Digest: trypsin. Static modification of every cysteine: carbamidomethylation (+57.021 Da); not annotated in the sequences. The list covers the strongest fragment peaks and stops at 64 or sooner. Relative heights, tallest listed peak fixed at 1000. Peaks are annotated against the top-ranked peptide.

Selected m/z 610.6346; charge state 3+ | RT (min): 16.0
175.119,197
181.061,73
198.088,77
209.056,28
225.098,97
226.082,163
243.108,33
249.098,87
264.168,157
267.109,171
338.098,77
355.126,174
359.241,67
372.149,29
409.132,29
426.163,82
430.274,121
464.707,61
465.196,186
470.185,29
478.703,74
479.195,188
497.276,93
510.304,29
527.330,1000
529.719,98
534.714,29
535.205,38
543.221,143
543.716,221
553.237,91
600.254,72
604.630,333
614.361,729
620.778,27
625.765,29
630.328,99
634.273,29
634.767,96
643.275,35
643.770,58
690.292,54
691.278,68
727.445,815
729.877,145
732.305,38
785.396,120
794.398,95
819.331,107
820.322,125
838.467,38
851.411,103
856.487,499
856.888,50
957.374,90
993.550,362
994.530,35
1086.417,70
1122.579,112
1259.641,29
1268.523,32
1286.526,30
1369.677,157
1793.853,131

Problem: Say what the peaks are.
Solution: y1 (175.119); b2-H2O (225.098); b2-NH3 (226.082); b2 (243.108); internal-HE-H2O (249.098); y5++ (264.168); internal-HE (267.109); b3-NH3 (355.126); y3 (359.241); b3 (372.149); b4-NH3 (426.163); y4 (430.274); b8-H2O++ (478.703); b8-NH3++ (479.195); y9++ (497.276); y5-NH3 (510.304); y5 (527.330); b9-H2O++ (543.221); b9-NH3++ (543.716); b5-H2O (553.237); b10-NH3++ (600.254); prec-H2O+++ (604.630); y6 (614.361); y11++ (630.328); b11-H2O++ (643.275); b11-NH3++ (643.770); b6-H2O (690.292); b6-NH3 (691.278); y7 (727.445); y13++ (729.877); y14-H2O++ (785.396); y14++ (794.398); b7-H2O (819.331); b7-NH3 (820.322); y8-H2O (838.467); y15++ (851.411); y8 (856.487); b8-NH3 (957.374); y9 (993.550); b9-NH3 (1086.417); y10 (1122.579); y11 (1259.641); b11-NH3 (1286.526); y12-H2O (1369.677)

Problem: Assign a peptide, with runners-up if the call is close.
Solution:
- QNEAQHEHELSPAALR (very high, 99%)

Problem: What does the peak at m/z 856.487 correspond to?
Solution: m/z 856.487 represents y8, namely the last 8 residues (ELSPAALR), charge 1+.

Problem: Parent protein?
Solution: Uncharacterized protein (SMACR_08204, A0A8S8ZES2), residues 523 to 538.